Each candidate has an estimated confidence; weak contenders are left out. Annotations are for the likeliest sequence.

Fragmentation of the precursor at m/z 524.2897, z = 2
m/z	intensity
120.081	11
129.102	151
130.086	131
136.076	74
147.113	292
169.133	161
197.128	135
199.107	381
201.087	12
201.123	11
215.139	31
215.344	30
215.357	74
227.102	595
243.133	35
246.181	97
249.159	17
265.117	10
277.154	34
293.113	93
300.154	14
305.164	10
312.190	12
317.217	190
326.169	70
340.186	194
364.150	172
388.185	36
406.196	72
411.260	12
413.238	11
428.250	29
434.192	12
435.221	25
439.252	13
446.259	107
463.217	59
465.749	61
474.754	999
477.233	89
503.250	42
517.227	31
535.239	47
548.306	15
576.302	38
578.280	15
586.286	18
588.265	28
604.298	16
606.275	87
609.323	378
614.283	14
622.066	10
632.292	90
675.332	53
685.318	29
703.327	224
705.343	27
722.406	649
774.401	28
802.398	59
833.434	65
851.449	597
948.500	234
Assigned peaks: {"474.754": "y8^2+", "722.406": "y6", "851.449": "y7", "227.102": "internal PE", "199.107": "internal PE-28", "609.323": "y5", "147.113": "y1", "948.500": "y8", "703.327": "internal PEIYEA", "340.186": "internal PEI", "317.217": "y3", "364.150": "internal YEA", "169.133": "a2", "129.102": "y1-18", "197.128": "b2", "130.086": "y1-17", "446.259": "y4", "246.181": "y2", "293.113": "internal YE", "632.292": "internal PEIYE", "477.233": "internal IYEA", "136.076": "immonium Y", "406.196": "internal EIY", "326.169": "b3", "833.434": "y7-18", "465.749": "y8-18^2+", "463.217": "internal YEAV", "802.398": "b7", "535.239": "internal EIYE", "503.250": "internal PEIY", "388.185": "internal EIY-18", "243.133": "internal EI", "277.154": "internal IY", "215.139": "internal EI-28", "428.250": "y4-18", "774.401": "a7", "249.159": "internal IY-28", "300.154": "internal EAV", "439.252": "b4", "201.087": "internal EA", "411.260": "a4", "305.164": "y5^2+", "265.117": "internal YE-28"}
Leading candidate: VPEIYEAVK
Certainty: very strong
Other candidates: none
Modified residues: none | Monoisotopic mass: 1046.5648 Da | Error: +0.0 ppm | Cleavages seen: 8 of 8 | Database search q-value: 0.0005 | Neutral mass: 1046.565 Da

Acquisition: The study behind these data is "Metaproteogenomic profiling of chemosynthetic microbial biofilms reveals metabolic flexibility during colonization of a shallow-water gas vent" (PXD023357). The sample: organism: microbial mat metagenome (Epsilon- and Gammaproteobacteria); material: filamentous microbial biofilm; setting: shallow-water marine gas vent, about 3 m depth; extract: total protein, Laemmli buffer and urea, in-gel trypsin digest; method: label-free nanoLC-MS/MS, C18, Q Exactive HF, data-dependent acquisition. Proteolytic enzyme: trypsin.